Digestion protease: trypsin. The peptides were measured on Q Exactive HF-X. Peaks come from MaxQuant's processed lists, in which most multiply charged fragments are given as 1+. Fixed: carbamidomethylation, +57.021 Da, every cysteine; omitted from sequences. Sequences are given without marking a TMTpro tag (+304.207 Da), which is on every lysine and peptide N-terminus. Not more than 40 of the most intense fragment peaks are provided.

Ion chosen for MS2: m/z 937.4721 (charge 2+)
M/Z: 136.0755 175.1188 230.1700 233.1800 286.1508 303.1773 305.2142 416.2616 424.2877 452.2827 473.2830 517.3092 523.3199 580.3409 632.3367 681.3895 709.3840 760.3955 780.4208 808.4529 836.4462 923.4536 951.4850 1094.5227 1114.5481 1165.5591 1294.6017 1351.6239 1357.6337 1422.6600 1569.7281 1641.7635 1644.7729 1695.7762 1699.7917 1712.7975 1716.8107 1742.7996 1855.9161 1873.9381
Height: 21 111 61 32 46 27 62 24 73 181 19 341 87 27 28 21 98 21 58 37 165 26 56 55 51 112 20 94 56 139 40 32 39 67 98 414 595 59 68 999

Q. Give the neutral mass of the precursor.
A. The value is 1872.930 Da, the product of (m/z − 1.00728) and 2.

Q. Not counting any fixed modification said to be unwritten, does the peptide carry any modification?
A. No, none to report.

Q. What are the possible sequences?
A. FAGEAGNYQDTIQR [99%]

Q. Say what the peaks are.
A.
mz,ion
1873.9381,prec+
517.3092,y_4+
452.2827,b_1+
1422.6600,y_13+
1165.5591,y_10+
175.1188,y_1+
709.3840,b_4+
1351.6239,y_12+
523.3199,b_2+
424.2877,a_1+
305.2142,whole tag
780.4208,b_5+
951.4850,b_7+
1357.6337,b_10+
1094.5227,y_9+
1114.5481,b_8+
286.1508,y_2-NH3+
632.3367,y_5+
580.3409,b_3+
303.1773,y_2+
923.4536,y_7+
416.2616,y_3+
760.3955,y_6+
681.3895,a_4+
136.0755,Imm-Y
1294.6017,y_11+